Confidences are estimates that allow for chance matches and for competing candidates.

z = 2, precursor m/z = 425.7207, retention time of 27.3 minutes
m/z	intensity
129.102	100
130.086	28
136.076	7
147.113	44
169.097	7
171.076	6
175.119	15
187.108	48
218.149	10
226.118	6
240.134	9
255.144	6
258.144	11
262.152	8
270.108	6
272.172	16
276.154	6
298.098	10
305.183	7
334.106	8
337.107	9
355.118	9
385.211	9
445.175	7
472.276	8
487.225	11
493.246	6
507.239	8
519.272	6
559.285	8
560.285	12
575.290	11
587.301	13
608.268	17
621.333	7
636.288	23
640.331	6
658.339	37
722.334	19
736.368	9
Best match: KSDMLEK
Conf.: 0.30
Other possibilities: KADM(+15.99)LEK (prob. 0.25)
More than one sequence is compatible with the scan.
Neutral mass: 849.427 Da
Labelled peaks, assuming the first:
y(1)-H2O	129.102
y(1)-NH3	130.086
y(1)	147.113
y(2)-H2O	258.144
y(2)	276.154
internal-SDM	334.106
b(4)-NH3	445.175
b(5)	575.290
y(6)	722.334

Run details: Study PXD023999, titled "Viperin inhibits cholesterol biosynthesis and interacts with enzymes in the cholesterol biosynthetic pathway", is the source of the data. Sample source (organism): Homo sapiens. The sample: strain: HEK293T; material: cells; genotype: 3x-FLAG empty vector; treatment: anti-FLAG pull-down; extract: anti-FLAG immunoprecipitation. enzyme=trypsin. Spectra from Orbitrap Fusion, fragmentation method HCD.